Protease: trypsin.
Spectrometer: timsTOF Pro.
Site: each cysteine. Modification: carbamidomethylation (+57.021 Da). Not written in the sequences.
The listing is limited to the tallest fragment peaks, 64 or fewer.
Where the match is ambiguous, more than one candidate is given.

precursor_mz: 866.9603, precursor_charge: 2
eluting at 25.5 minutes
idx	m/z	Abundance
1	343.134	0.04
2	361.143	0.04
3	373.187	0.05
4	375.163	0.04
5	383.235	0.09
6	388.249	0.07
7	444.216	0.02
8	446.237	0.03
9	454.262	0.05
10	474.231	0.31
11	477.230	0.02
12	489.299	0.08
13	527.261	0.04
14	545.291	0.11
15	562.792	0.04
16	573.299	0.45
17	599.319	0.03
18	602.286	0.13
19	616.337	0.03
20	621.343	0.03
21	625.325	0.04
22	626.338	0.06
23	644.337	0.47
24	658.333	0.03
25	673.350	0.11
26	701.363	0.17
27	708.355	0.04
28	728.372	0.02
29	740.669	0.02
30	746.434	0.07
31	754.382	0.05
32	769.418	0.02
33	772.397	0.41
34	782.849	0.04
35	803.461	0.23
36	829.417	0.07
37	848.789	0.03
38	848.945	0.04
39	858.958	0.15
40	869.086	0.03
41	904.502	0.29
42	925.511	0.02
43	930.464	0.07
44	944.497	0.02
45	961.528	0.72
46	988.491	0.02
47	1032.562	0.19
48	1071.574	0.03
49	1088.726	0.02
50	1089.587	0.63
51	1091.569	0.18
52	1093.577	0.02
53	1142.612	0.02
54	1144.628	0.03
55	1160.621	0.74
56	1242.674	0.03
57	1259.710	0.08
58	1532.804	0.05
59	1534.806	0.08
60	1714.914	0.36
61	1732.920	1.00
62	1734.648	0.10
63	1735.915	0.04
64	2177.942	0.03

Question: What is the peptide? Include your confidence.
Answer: VTCLVAGAGTGGTVTGIAK
P(correct): 99%

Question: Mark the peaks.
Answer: b3-H2O = 343.134, internal CLV = 373.187, y4 = 388.249, a4 = 446.237, b4 = 474.231, y5 = 489.299, y13(2+) = 545.291, b5 = 573.299, y15-H2O(2+) = 621.343, b6-H2O = 626.338, b6 = 644.337, b7 = 701.363, y8 = 746.434, b8-H2O = 754.382, b8 = 772.397, y9 = 803.461, b9 = 829.417, y10 = 904.502, b10 = 930.464, y11-NH3 = 944.497, y11 = 961.528, y12 = 1032.562, y13-H2O = 1071.574, y13 = 1089.587, y14-H2O = 1142.612, y14 = 1160.621, y15-NH3 = 1242.674, y15 = 1259.710, y17 = 1532.804, parent = 1732.920